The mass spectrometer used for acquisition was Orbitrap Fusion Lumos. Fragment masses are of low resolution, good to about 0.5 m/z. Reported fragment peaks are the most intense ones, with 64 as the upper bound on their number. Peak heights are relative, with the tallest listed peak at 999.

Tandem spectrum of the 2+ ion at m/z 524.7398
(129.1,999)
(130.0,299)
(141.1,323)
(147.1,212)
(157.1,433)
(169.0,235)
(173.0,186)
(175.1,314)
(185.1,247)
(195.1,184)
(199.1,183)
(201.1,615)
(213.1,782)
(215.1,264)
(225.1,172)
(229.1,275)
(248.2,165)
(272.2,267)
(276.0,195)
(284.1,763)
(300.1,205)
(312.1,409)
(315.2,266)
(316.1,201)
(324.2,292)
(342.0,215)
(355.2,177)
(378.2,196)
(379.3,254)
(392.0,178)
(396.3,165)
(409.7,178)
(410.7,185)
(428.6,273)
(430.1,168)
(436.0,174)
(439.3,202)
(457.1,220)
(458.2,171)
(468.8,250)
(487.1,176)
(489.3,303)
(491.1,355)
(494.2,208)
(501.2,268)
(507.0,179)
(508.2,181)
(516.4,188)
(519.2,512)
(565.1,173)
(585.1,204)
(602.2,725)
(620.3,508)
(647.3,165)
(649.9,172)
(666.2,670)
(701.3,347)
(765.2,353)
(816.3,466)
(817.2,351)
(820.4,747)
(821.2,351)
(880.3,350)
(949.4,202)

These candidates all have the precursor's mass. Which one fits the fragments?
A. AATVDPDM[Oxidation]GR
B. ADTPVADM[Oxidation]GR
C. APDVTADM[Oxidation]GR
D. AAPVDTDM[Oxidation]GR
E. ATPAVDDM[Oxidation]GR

Answer: C
Per candidate, the matched b and y ions number 6 for A, 6 for B, 11 for C, 6 for D and 6 for E.

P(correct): 0.99
Matched peaks:
141.1  a2
157.1  y1-H2O
169.0  b2
175.1  y1
284.1  b3
355.2  a4
489.3  y9²⁺
494.2  y4
565.1  y5
666.2  y6
765.2  y7
880.3  y8